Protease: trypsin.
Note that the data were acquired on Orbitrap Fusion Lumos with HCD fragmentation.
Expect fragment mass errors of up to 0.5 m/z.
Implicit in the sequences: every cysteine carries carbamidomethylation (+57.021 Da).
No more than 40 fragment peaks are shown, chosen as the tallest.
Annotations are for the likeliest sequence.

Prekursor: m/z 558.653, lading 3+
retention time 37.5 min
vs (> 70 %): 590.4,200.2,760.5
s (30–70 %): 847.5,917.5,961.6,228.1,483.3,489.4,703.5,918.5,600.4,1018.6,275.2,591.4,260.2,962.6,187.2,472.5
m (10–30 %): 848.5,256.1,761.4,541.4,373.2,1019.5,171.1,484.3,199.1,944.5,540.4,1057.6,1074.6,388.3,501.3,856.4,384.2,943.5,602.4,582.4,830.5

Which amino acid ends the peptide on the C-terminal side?
Lysine, written K.

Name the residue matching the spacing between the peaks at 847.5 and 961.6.
Observed difference: 114.1. Matching residue: asparagine (N). Residue mass: 114.0.

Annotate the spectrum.
| m/z | ion |
|---|---|
| 590.4 | y6 |
| 200.2 | a2 or y2-18 |
| 760.5 | y8 |
| 847.5 | y9 |
| 961.6 | y10 |
| 228.1 | b2 |
| 483.3 | b5-18 |
| 489.4 | y5 |
| 703.5 | y7 |
| 600.4 | b6 |
| 275.2 | y3 |
| 591.4 | y6 isotope |
| 962.6 | y10 isotope |
| 848.5 | y9 isotope |
| 761.4 | y8 isotope |
| 944.5 | y10-17 |
| 1057.6 | y11-17 |
| 1074.6 | y11 |
| 388.3 | y4 |
| 501.3 | b5 |
| 384.2 | b4-18 |
| 943.5 | y10-18 or a10 |
| 582.4 | b6-18 |
| 830.5 | y9-17 |

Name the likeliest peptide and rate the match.
NLSSVVLNSGLTTIGAK
How sure: 0.99
Alternatives: nothing close